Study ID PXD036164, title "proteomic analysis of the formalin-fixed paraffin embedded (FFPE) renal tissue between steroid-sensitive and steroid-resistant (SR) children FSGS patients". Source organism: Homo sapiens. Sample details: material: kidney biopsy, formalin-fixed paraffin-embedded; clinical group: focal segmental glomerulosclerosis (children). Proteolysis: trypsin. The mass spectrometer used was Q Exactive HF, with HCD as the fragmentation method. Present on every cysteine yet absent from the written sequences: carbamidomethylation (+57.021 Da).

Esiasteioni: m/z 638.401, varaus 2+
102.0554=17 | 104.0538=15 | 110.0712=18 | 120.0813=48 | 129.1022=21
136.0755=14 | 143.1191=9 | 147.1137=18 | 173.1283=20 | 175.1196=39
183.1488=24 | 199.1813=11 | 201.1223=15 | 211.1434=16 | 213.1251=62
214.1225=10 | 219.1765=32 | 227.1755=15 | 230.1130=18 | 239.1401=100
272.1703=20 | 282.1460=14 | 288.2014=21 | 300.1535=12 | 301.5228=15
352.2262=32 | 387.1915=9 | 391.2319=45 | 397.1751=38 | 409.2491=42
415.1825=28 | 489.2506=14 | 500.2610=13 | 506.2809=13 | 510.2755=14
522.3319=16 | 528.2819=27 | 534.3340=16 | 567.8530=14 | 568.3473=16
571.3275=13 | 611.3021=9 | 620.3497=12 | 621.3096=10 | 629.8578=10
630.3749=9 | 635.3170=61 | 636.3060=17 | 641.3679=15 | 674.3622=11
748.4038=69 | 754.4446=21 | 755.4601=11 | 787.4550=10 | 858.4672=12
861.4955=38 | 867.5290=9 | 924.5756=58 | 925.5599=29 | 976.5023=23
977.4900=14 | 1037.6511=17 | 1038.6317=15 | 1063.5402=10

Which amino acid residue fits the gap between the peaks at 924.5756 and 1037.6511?
Here the gap is 113.0755, a match for leucine or isoleucine (L/I) with its residue mass of 113.0841.

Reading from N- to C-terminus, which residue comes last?
The residue is lysine (K).

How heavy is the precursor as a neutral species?
The calculation (m/z − 1.00728) × 2 returns 1274.787 Da.

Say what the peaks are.
y1+ +K (147.1137), y3+ +PF (391.2319), y5+ +LH (641.3679), y7+ +LL (867.5290), y8+ +G (924.5756), y9+ +L (1037.6511), y10++ +P (567.8530), b2+ +(+27.99)-LP (239.1401), b3+ +L (352.2262), b4+ +G (409.2491), b5+ +L (522.3319), y1-H2O+ (129.1022), a2+ (211.1434), imm H (110.0712), imm F (120.0813)

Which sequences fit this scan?
* (+27.99)-LPLGLLLHPFK: high

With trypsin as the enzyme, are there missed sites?
There are none.

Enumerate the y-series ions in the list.
y1, y3, y5, y7, y8, y9 and y10.

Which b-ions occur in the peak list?
b2, b3, b4 and b5.